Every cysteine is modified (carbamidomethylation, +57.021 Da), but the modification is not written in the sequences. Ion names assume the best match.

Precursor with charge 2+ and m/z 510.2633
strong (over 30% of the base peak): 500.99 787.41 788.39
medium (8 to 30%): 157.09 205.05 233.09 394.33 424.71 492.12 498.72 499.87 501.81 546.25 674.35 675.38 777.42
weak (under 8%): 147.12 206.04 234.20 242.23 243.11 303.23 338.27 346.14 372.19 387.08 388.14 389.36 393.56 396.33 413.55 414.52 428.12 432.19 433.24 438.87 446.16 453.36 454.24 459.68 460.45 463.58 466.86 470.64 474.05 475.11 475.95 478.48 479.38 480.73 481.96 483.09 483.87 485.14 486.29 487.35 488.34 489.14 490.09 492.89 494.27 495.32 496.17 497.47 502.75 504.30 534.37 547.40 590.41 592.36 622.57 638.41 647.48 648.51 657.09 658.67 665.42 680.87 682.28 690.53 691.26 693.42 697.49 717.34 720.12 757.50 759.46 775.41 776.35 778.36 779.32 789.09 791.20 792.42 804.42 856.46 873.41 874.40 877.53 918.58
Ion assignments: y3 at 303.23; y5 at 546.25; y6 at 674.35; y7 at 787.41; y7 2+ at 394.33; b2 at 233.09; b3 at 346.14; b6 at 717.34; b8 at 873.41; b8-NH3 at 856.46; a2 at 205.05; prec-H2O 2+ at 500.99; y5 iso1 at 547.40; y6 iso1 at 675.38; y7 iso1 at 788.39; b8 iso1 at 874.40
What it could be:
1. TMLQNEGVK | 0.99
PTMs: none | Formula: C42H74N12O15S | Error: +0.3 ppm | Matched intensity: 49% | Bond coverage: 5 of 8 | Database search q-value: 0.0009 | Protein match: Mitochondrial dicarboxylate/tricarboxylate transporter DTC (KP509_15G061500, A0A8T2T409) | Location: 56-64 | Organism: Ceratopteris richardii | Precursor neutral mass: 1018.512 Da | Stretches of unproven order: T1-M2, N5-E6, G7-V8

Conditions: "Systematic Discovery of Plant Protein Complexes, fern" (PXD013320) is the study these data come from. The sample was prepared from Ceratopteris richardii. The protein sample was treated with trypsin for digestion. What were the spectra measured on? Orbitrap Fusion. Fragment tolerance: 0.5 m/z.